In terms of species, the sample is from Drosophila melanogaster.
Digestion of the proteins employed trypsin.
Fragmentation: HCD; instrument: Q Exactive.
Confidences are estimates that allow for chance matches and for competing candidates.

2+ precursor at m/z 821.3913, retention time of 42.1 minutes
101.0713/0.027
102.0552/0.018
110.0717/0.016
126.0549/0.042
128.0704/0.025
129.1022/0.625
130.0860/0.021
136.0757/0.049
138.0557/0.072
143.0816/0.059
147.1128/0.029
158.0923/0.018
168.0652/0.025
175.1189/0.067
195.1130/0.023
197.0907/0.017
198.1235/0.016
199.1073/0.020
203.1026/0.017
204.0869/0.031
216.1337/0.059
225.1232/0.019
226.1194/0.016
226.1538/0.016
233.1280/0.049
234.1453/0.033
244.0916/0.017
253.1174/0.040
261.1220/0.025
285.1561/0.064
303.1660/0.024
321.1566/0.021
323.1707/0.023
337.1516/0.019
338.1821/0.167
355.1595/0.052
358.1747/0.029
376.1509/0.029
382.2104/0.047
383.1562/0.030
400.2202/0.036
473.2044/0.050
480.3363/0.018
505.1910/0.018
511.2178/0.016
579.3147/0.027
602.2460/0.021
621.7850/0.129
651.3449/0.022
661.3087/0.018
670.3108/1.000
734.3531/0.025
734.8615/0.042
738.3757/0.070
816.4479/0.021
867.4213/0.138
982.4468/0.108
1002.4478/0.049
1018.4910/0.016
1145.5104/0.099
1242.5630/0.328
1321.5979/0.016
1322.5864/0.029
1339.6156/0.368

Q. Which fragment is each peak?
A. 175.1189 [y1+] | 338.1821 [y2+] | 651.3449 [y5+] | 738.3757 [y6+] | 867.4213 [y7+] | 982.4468 [y8+] | 1145.5104 [y9+] | 1242.5630 [y10+] | 621.7850 [y10++] | 1339.6156 [y11+] | 670.3108 [y11++] | 734.3531 [y12++] | 303.1660 [b3+] | 400.2202 [b4+] | 158.0923 [y1-NH3+] | 321.1566 [y2-NH3+] | 1321.5979 [y11-H2O+] | 1322.5864 [y11-NH3+] | 661.3087 [y11-H2O++] | 285.1561 [b3-H2O+] | 382.2104 [b4-H2O+] | 195.1130 [internal-PP] | 198.1235 [internal-SK-H2O] | 216.1337 [internal-SK] | 226.1538 [internal-KP] | 233.1280 [internal-PY-CO] | 261.1220 [internal-PY] | 358.1747 [internal-PPY] | 376.1509 [internal-PYD] | 473.2044 [internal-PPYD] | 505.1910 [internal-PYDE] | 602.2460 [internal-PPYDE] | 102.0552 [imm(E)] | 136.0757 [imm(Y)] | 734.8615 [y12++ 13C]

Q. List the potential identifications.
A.
  SSKPPYDESALEYR: confident

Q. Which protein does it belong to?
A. RNA-binding protein spenito (nito, Q7KMJ6), residues 480 to 493.

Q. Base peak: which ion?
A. The peak at m/z 670.3108 comes from y11++, that is, the last 11 residues (PPYDESALEYR), charge 2+.

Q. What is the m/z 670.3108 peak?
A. At m/z 670.3108: y11++, corresponding to the last 11 residues (PPYDESALEYR), charge 2+.